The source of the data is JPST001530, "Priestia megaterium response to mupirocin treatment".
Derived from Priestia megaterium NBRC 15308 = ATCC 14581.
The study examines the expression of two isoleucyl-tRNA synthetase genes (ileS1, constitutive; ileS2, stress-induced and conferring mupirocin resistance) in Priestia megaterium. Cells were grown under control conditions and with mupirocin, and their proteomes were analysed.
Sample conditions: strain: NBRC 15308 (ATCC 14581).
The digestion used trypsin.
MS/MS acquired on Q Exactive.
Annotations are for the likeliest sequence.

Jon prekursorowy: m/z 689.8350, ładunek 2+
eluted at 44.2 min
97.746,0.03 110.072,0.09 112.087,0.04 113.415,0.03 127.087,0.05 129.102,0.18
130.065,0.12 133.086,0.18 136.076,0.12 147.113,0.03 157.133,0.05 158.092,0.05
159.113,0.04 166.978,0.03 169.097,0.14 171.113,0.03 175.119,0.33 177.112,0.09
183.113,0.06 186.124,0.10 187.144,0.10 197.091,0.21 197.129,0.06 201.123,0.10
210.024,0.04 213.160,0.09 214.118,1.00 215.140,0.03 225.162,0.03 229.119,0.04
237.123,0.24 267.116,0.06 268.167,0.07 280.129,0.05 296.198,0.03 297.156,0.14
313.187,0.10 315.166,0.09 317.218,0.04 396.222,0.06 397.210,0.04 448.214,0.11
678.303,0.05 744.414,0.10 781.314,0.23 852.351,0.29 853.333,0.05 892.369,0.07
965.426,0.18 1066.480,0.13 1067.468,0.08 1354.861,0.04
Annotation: y1 175.119, y4 448.214, y6 678.303, y7 781.314, y8 852.351, y9 965.426, y10 1066.480, b2 214.118, b3 313.187, y1-NH3 158.092, b2-NH3 197.091, b4-H2O 396.222, b4-NH3 397.210, a2 186.124, internal VT-H2O 183.113, internal TL-CO 187.144, internal TL-H2O 197.129, internal VT 201.123, internal TL 215.140, internal NVT-H2O 297.156, internal NVT 315.166, immonium R-NH3 112.087
Rank 1: VNVTLACTETGDR
Match probability: 0.99
Modified residues: none
Precursor mass error: -0.3 ppm
Matched intensity: 61%
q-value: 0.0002
Protein match: Large ribosomal subunit protein bL33 (rpmG, A0A0B6AB63)
Residues: 3-15
Organism: Priestia megaterium